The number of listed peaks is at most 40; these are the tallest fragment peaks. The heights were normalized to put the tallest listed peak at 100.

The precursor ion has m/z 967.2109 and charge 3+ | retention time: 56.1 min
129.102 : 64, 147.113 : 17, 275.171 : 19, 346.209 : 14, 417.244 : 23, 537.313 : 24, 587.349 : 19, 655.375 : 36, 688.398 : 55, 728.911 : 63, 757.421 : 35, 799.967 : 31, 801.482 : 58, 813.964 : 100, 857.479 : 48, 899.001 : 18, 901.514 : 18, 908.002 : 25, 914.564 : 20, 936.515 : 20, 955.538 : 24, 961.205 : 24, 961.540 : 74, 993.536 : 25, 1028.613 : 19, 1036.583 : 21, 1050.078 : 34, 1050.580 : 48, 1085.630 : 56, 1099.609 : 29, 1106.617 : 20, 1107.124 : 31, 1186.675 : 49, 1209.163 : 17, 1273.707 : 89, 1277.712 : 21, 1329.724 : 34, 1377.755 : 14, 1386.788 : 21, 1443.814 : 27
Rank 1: KILESDRKEPLFGISTGNLITGLAAGAK - 99%
Chemical formula: C129H219N35O40 | Monoisotopic mass: 2898.6179 Da | Precursor error: -2.4 ppm | Matched intensity: 90% | Bonds covered: 17 of 27 | Source protein: Carbamoyl-phosphate synthase [ammonia], mitochondrial (CPS1, P31327)
Fragment ions:
129.102 : 64 [y1-18], 147.113 : 17 [y1], 275.171 : 19 [y3], 346.209 : 14 [y4], 417.244 : 23 [y5], 537.313 : 24 [n/a], 587.349 : 19 [y7], 655.375 : 36 [b11^2+], 688.398 : 55 [y8], 728.911 : 63 [b12^2+], 757.421 : 35 [b13^2+], 799.967 : 31 [n/a], 801.482 : 58 [y9], 813.964 : 100 [b14^2+], 857.479 : 48 [b15^2+], 899.001 : 18 [b16-18^2+], 901.514 : 18 [n/a], 908.002 : 25 [b16^2+], 914.564 : 20 [y10], 936.515 : 20 [b17^2+], 955.538 : 24 [n/a], 961.205 : 24 [parent-18^3+], 961.540 : 74 [parent-17^3+], 993.536 : 25 [b18^2+], 1028.613 : 19 [y11], 1036.583 : 21 [n/a], 1050.078 : 34 [b19^2+], 1050.580 : 48 [b19^2+ M+1], 1085.630 : 56 [y12], 1099.609 : 29 [b9], 1106.617 : 20 [b20^2+], 1107.124 : 31 [b20^2+ M+1], 1186.675 : 49 [y13], 1209.163 : 17 [n/a], 1273.707 : 89 [y14], 1277.712 : 21 [b24^2+], 1329.724 : 34 [y26^2+], 1377.755 : 14 [y27-17^2+], 1386.788 : 21 [y15], 1443.814 : 27 [y16]

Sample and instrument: Species: Homo sapiens. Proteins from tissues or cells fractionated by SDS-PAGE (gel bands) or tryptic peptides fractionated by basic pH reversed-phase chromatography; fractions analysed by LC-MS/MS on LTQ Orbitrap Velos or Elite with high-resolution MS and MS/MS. Sample conditions: clinical group: histologically normal; time: fetal; material: liver; extract: SDS-PAGE gel protein fractionation; method: gel fractionation, LTQ Orbitrap Velos; fraction: 06. Digestion: trypsin. Method used for fragmentation: HCD.